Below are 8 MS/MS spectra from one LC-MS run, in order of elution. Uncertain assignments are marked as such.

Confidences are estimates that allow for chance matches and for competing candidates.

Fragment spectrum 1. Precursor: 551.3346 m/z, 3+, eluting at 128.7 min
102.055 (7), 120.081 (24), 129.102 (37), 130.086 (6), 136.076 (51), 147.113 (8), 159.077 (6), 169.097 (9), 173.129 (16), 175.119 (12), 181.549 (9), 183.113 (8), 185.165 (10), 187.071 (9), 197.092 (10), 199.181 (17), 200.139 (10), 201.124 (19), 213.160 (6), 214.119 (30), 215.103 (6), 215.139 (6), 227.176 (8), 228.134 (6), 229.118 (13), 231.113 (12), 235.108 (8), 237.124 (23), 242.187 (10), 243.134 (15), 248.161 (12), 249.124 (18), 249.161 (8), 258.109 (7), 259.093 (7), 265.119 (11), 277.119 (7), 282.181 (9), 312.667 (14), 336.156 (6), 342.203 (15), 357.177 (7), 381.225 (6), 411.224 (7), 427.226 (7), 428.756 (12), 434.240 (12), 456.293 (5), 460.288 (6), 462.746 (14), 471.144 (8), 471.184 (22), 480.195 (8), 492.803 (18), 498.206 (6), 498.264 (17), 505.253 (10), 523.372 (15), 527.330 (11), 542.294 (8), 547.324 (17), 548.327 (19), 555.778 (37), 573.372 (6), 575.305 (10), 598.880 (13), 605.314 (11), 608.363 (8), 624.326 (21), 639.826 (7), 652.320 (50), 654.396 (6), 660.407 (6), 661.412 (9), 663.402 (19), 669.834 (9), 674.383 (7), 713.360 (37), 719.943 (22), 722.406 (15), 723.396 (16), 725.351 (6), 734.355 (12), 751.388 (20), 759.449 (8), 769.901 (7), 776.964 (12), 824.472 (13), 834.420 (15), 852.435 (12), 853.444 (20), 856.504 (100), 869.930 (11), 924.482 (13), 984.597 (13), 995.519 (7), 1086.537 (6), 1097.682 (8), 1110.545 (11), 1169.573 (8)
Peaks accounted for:
856.504 → y6
214.119 → b2
719.943 → y11^2
663.402 → y10^2
492.803 → y7^2
342.203 → int(LEV)
984.597 → y7
598.880 → y9^2
175.119 → y1
776.964 → y12^2
428.756 → y6^2
197.092 → b2-NH3
1097.682 → y8
759.449 → y5
357.177 → int(NLE)
102.055 → imm. E
573.372 → y4
654.396 → y10-H2O^2
460.288 → y3
Best candidate: VNLEVIKPWITK[Propionyl]R, 80% / anything else, 20%

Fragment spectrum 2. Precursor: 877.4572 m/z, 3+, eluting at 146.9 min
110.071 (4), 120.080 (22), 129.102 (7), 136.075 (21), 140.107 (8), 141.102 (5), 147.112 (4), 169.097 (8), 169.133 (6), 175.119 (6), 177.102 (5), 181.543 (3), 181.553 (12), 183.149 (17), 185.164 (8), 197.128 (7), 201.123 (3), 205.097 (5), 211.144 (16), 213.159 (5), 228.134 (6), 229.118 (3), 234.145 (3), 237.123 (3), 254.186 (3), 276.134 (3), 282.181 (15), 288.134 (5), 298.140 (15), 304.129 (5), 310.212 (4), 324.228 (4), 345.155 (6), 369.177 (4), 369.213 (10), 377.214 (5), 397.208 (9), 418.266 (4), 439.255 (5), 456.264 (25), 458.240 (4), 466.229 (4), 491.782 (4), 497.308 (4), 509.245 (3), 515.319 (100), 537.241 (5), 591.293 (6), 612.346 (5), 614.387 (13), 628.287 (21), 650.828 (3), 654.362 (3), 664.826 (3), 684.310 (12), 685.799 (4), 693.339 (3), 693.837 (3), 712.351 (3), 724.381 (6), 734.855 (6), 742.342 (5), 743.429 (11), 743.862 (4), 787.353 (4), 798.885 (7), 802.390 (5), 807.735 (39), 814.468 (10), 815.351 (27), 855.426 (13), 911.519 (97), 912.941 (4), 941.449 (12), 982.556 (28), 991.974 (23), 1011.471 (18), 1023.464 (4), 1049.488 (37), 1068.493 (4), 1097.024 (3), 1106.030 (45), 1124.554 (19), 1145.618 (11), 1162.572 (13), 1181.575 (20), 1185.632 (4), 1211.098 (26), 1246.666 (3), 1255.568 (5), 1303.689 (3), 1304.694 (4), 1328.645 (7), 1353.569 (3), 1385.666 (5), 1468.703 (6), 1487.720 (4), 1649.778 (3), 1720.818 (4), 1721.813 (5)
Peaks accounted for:
815.351 → b7
120.080 → imm. F
136.075 → imm. Y
1181.575 → b11
1124.554 → b10
1011.471 → b9
684.310 → b6
1328.645 → b12
129.102 → y1-H2O
228.134 → b2
1468.703 → b14-H2O
591.293 → b11^2
734.855 → b14-H2O^2
1721.813 → b16 isotope
1385.666 → b13
537.241 → b5
743.862 → b14^2
147.112 → y1
1720.818 → b16
787.353 → a7
110.071 → imm. H
693.837 → b13^2 isotope
1649.778 → b15
664.826 → b12^2
509.245 → a5
234.145 → y2
693.339 → b13^2
Best candidate: LNDGHFMPVLGFGTYAPPEVPRSK at M+1, 90%
Calculated monoisotopic mass: 2628.3159 Da
Matched intensity: 22%
Backbone bonds with an ion: 14 of 23
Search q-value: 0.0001

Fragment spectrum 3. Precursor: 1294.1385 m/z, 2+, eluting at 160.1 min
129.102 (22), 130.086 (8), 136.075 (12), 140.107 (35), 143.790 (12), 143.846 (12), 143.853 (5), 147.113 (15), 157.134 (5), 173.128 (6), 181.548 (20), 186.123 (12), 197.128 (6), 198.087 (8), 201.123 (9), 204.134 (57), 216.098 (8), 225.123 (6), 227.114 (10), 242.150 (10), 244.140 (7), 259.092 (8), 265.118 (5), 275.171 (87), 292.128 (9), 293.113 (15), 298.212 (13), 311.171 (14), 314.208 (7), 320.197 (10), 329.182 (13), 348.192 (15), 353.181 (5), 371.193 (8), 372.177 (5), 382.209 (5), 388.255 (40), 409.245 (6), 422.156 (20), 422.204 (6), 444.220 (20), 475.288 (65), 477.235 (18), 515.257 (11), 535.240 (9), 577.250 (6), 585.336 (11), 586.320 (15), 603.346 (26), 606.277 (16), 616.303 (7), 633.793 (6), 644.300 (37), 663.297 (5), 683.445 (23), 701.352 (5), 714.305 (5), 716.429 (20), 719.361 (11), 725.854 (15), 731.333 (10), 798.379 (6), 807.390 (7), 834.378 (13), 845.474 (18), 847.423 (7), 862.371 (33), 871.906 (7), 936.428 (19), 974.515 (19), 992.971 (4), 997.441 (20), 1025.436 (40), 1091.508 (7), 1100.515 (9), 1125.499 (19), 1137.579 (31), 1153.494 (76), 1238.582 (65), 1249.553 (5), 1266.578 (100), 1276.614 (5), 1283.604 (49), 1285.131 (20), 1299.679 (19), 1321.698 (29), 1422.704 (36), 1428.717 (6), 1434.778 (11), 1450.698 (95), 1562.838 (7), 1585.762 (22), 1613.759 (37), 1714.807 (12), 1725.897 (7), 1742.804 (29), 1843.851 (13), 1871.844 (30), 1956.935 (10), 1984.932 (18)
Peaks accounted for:
1266.578 → b11
1450.698 → b12
275.171 → y3
1153.494 → b10
1238.582 → a11
475.288 → y5
204.134 → y2
388.255 → y4
1025.436 → b9
1613.759 → b13
644.300 → b6
1422.704 → a12
862.371 → b8
1137.579 → y10
1871.844 → b15
1321.698 → y11
1742.804 → b14
603.346 → y6
129.102 → y1-H2O
1585.762 → a13
1285.131 → p-H2O^2
444.220 → b4
716.429 → y7
422.156 → int(YEE)
997.441 → a9
1125.499 → a10
974.515 → y9
936.428 → b15^2
1984.932 → b16
845.474 → y8
477.235 → int(K[Propionyl]YE)
606.277 → int(K[Propionyl]YEE)
725.854 → b12^2
293.113 → int(YE)
586.320 → y6-NH3
147.113 → y1
348.192 → int(K[Propionyl]Y)
311.171 → int(LQS-H2O)
329.182 → int(LQS)
834.378 → a8
298.212 → int(IK[Propionyl])
1843.851 → a15
186.123 → y2-H2O
1714.807 → a14
136.075 → imm. Y
585.336 → y6-H2O
1434.778 → y12
515.257 → b5
242.150 → int(QI)
1956.935 → a16
731.333 → b7
227.114 → b2-NH3
320.197 → int(K[Propionyl]Y-CO)
535.240 → int(YEEL)
1100.515 → b18^2
201.123 → int(SL)
292.128 → int(YQ)
130.086 → y1-NH3
259.092 → int(EE)
216.098 → int(QS)
371.193 → int(ELQ)
198.087 → int(QS-H2O)
807.390 → b13^2
1091.508 → b18-H2O^2
244.140 → b2
616.303 → a6
1562.838 → y13
1725.897 → y14
871.906 → b14^2
798.379 → b13-H2O^2
633.793 → b11^2
173.128 → int(SL-CO)
372.177 → int(EEL)
265.118 → int(YE-CO)
1249.553 → b11-NH3
714.305 → b7-NH3
353.181 → int(ELQ-H2O)
992.971 → b16^2
Best candidate: SRAEAESMYQIK[Propionyl]YEELQSLAGK, 90%
Calculated monoisotopic mass: 2586.2636 Da
Precursor mass error: -0.4 ppm
Matched intensity: 86%
Backbone bonds with an ion: 19 of 21
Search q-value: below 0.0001

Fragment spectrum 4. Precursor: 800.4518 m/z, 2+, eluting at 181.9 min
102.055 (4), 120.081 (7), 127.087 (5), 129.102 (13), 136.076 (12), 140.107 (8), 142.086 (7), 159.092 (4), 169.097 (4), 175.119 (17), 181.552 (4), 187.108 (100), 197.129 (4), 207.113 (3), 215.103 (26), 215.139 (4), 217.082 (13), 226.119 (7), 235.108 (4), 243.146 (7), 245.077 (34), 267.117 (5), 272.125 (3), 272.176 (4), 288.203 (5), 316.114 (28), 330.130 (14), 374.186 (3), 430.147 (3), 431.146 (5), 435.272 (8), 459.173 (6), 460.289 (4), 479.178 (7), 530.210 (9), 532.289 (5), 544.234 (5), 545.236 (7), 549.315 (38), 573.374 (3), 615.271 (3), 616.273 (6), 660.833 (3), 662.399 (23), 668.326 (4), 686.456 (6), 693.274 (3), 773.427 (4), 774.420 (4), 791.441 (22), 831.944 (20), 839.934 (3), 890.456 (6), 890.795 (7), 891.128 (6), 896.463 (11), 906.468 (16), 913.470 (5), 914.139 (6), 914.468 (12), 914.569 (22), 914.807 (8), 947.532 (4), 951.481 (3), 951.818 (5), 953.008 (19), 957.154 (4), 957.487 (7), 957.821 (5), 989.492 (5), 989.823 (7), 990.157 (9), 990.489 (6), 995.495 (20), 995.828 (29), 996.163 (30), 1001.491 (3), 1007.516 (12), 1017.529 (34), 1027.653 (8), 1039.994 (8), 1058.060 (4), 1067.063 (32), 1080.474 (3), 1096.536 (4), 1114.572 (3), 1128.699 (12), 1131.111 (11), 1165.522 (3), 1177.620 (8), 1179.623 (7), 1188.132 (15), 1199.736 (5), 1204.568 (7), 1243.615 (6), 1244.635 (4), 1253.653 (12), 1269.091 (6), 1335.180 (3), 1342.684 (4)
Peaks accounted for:
791.441 → p-H2O^2
914.569 → y7
175.119 → y1
129.102 → a2
1128.699 → y9
1027.653 → y8
686.456 → y5
1199.736 → y10
460.289 → y3
102.055 → imm. E
668.326 → b7-H2O
573.374 → y4
272.125 → b3
Best candidate: GVDEATIIDILTK[Propionyl]R, 40% / anything else, 60%

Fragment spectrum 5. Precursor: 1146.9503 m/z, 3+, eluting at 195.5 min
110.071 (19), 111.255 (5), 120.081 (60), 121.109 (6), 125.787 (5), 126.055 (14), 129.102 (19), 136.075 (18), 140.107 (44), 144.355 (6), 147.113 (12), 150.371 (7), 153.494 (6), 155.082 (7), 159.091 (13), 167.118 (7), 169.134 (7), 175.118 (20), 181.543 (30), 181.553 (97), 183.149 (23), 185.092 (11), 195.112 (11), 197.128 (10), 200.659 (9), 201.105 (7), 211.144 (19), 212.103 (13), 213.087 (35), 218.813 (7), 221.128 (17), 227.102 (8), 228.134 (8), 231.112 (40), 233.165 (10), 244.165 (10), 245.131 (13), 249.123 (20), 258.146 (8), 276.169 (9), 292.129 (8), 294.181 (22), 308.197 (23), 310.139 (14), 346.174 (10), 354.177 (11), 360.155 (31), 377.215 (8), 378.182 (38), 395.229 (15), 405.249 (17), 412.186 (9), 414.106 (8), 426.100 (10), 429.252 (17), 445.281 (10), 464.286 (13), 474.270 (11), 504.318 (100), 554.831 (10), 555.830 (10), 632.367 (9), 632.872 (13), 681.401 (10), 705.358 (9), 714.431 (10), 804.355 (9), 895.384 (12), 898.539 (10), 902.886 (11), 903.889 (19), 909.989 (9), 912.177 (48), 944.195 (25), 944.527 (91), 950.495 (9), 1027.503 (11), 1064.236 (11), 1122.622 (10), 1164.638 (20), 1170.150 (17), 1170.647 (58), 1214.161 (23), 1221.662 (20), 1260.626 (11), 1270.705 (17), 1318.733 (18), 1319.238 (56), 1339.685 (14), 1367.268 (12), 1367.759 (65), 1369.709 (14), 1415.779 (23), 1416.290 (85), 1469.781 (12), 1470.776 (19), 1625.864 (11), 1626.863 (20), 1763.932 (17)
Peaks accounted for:
504.318 → y4
1416.290 → y26^2 isotope
1367.759 → y25^2 isotope
120.081 → imm. F
1170.647 → y21^2 isotope
1319.238 → y24^2 isotope
231.112 → b2-H2O
378.182 → b3-H2O
360.155 → int(FPD)
1415.779 → y26^2
308.197 → int(PPL)
294.181 → y2
1164.638 → y9
1221.662 → y10
249.123 → b2
1626.863 → y14 isotope
129.102 → y1-H2O
110.071 → imm. H
1470.776 → y12 isotope
136.075 → imm. Y
1318.733 → y24^2
1170.150 → y21^2
221.128 → a2
405.249 → int(PPPL)
395.229 → int(PPLS)
310.139 → int(PDP)
464.286 → int(PPVLG)
1367.268 → y25^2
1469.781 → y12
147.113 → y1
1625.864 → y14
346.174 → int(TFP)
276.169 → y2-H2O
258.146 → int(GVT)
Best candidate: FTFPDPPPLSPPVLGLHGVTFGYQGQK[Propionyl]PLFK at M+1, 40% / anything else, 60%

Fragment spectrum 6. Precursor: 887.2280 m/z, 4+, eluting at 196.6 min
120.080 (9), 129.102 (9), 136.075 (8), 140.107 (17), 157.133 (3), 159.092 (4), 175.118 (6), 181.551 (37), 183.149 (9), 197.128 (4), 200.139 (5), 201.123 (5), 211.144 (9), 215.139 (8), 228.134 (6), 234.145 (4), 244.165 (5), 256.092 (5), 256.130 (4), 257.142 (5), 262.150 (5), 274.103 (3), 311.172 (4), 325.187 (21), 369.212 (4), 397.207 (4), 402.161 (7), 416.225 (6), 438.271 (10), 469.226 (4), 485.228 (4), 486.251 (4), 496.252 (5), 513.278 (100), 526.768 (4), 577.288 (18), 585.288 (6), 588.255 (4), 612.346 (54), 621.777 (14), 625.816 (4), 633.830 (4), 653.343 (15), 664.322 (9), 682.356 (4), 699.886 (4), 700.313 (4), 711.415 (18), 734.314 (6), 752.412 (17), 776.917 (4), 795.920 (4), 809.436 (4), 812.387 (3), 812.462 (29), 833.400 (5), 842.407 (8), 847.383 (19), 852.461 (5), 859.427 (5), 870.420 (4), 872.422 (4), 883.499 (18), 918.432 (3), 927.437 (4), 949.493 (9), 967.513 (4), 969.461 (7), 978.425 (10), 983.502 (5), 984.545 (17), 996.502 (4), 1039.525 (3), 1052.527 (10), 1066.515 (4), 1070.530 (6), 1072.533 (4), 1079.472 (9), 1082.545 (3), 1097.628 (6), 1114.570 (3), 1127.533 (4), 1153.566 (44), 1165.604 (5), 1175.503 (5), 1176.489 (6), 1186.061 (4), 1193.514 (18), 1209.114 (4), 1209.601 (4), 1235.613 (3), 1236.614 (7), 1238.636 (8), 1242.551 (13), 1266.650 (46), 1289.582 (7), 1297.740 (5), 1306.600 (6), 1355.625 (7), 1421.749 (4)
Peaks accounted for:
513.278 → y5
612.346 → y6
1266.650 → b12
1153.566 → b11
812.462 → y8
325.187 → int(PIN)
883.499 → y9
711.415 → y7
577.288 → b11^2
752.412 → b6
984.545 → y10
653.343 → b5
438.271 → int(IPIN)
211.144 → int(IP)
949.493 → b9-H2O
183.149 → int(IP-CO)
215.139 → int(LT)
1097.628 → y11
175.118 → y1
228.134 → int(IN)
416.225 → y4
200.139 → int(IN-CO)
852.461 → b16^2
496.252 → y5-NH3
257.142 → y5^2
1297.740 → y13
201.123 → int(IS)
809.436 → b7
633.830 → b12^2
397.207 → int(ADIP)
197.128 → int(VP)
682.356 → b13^2
469.226 → b4
795.920 → b15^2
Best candidate: MSHLK[Propionyl]VGSAADIPINISETDLSLLTATVVPPSGR, 90%
Calculated monoisotopic mass: 3544.8811 Da
Precursor mass error: +0.5 ppm
Matched intensity: 55%
Backbone bonds with an ion: 19 of 33
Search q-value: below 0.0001

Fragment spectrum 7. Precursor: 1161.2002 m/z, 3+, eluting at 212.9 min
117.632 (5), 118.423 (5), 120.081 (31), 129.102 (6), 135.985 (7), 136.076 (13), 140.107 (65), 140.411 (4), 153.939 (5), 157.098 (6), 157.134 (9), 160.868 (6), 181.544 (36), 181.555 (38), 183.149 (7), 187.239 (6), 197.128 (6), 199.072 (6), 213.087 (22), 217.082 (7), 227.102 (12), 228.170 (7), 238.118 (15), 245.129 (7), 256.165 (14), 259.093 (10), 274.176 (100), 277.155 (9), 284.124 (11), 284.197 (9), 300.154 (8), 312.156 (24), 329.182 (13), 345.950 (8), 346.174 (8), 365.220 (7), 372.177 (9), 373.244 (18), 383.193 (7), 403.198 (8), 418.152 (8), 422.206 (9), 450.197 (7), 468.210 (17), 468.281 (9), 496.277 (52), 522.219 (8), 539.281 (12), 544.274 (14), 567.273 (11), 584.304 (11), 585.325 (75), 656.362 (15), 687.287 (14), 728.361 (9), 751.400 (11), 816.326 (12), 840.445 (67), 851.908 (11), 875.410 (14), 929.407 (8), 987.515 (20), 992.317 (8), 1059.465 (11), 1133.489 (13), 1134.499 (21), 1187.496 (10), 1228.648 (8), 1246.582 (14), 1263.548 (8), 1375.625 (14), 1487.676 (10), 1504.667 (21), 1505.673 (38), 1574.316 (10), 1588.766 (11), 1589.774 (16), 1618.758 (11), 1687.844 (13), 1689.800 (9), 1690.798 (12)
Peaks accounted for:
274.176 → y2
585.325 → y5
840.445 → y8
496.277 → int(PDVK[Propionyl])
1505.673 → b13 isotope
120.081 → imm. F
312.156 → int(PDV)
1134.499 → b10 isotope
1504.667 → b13
987.515 → y9
373.244 → y3
468.210 → int(PSAPD)
656.362 → y6
544.274 → b5
256.165 → y2-H2O
1375.625 → b12
1246.582 → b11
687.287 → int(PETTEE)
875.410 → b8
1133.489 → b10
567.273 → int(PSAPDV)
284.124 → int(APD)
728.361 → b7-H2O
372.177 → int(EEL)
403.198 → int(FPSA)
383.193 → int(APDV)
Best candidate: IGFPETTEEELEEIASENSDC[Carbamidomethyl]IFPSAPDVK[Propionyl]A at M+1, 40% / anything else, 60%

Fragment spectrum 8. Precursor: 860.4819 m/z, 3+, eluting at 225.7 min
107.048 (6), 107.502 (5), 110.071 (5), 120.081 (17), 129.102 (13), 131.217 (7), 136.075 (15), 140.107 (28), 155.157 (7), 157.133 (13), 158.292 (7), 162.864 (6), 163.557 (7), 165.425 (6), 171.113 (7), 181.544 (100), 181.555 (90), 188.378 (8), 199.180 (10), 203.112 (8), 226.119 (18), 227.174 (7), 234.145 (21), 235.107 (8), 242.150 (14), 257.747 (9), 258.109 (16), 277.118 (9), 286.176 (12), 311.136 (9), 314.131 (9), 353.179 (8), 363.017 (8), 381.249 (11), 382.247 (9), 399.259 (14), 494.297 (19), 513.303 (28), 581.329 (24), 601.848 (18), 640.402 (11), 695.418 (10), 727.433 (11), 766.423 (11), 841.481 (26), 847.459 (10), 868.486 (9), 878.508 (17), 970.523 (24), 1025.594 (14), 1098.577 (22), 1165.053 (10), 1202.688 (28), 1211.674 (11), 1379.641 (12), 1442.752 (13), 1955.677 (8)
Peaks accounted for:
513.303 → b9^2
841.481 → y7
581.329 → y5
970.523 → y8
1098.577 → y9
234.145 → y2
494.297 → y4
120.081 → imm. F
1025.594 → b9
399.259 → b3
129.102 → y1-H2O
286.176 → int(ALT)
1211.674 → y10
381.249 → b3-H2O
727.433 → b6
640.402 → b5
Best candidate: LTK[Propionyl]LQSVQALTEIQEFISFISK, 90%
Calculated monoisotopic mass: 2578.4258 Da
Precursor mass error: -0.7 ppm
Matched intensity: 31%
Backbone bonds with an ion: 11 of 21
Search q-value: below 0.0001

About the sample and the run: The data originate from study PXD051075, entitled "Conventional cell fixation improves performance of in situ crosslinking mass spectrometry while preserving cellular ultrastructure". Organisms in this study: Escherichia coli and Homo sapiens. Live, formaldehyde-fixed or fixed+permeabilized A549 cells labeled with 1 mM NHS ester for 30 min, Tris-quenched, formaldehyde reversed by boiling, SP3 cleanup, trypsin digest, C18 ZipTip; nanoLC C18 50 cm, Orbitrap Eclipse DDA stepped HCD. Proteins were proteolysed with trypsin. The spectra come from Orbitrap Eclipse, and fragmentation was by HCD.